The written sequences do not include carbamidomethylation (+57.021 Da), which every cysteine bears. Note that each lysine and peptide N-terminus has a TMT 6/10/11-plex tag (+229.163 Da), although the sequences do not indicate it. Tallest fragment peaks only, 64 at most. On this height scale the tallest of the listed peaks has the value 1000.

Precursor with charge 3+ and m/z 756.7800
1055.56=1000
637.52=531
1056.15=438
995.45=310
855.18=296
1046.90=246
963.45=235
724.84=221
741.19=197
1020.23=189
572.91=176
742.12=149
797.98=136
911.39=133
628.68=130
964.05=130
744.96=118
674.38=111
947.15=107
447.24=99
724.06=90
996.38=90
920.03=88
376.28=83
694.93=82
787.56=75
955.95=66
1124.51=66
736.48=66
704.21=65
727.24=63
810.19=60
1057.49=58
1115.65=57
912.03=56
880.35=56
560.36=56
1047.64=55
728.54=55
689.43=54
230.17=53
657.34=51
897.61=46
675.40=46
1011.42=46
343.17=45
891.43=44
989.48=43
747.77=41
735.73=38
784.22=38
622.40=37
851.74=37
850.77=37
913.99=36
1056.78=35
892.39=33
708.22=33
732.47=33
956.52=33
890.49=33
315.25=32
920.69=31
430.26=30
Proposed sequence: LSGYTEDEKLNIAK [0.99]
PTMs: only the fixed ones
Molecular formula: C93[13C]12H173N20[15N]3O31
Theoretical neutral mass: 2267.2981 Da
Precursor error: +8.8 ppm
Explained intensity: 43%
Bonds covered: 12 of 13
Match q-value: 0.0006
Protein: Lon protease (lon, P0A9M0)
Residues: 490-503
Species: Escherichia coli
Observed mass: 2267.318 Da
Explained peaks: 315.25 [a1]; 343.17 [b1]; 376.28 [y1]; 447.24 [y2]; 560.36 [y3]; 572.91 [y6++]; 637.52 [y7++]; 657.34 [y4-NH3]; 674.38 [y4]; 675.40 [y4 isotope]; 694.93 [y8++]; 741.19 [b9++]; 787.56 [y5]; 797.98 [b10++]; 810.19 [y10++]; 855.18 [b11++]; 880.35 [b6]; 891.43 [y11++]; 920.03 [y12++]; 947.15 [b13++]; 963.45 [y13++]; 995.45 [b7]; 996.38 [b7 isotope]; 1124.51 [b8]

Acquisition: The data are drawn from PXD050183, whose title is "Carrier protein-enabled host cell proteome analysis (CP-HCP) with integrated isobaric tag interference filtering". Species sampled: Escherichia coli. Conditions of this sample: strain: DH5-alpha; material: cell lysate digest; medium: LB broth. Protease: trypsin. Data were collected with CID fragmentation on Orbitrap Fusion. MS2 resolution: low (0.5 m/z tolerance).